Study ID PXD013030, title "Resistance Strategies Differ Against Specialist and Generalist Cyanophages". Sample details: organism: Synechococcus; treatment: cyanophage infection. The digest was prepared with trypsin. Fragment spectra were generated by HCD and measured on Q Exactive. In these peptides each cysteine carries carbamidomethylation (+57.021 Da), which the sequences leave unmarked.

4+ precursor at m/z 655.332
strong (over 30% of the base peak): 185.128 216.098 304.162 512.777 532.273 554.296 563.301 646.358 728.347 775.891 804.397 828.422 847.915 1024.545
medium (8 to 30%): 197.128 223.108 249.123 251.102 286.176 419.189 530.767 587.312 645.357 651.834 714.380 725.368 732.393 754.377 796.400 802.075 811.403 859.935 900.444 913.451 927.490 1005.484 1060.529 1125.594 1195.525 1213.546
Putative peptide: SQVEKVDNPATFELFGKPGHFDR
Probability: 90%
Could also be: none close
Modified residues: none
Formula: C118H176N32O36
Calculated mass: 2617.2925 Da
Explained intensity: 29%
Bonds covered: 9 of 22
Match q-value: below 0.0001
Ion assignments: 728.347 (y6); 1060.529 (y9); 530.767 (y9++); 587.312 (y10++); 651.834 (y11++); 725.368 (y12++); 775.891 (y13++); 811.403 (y14++); 859.935 (y15++); 216.098 (b2); 900.444 (b8); 554.296 (b5-H2O)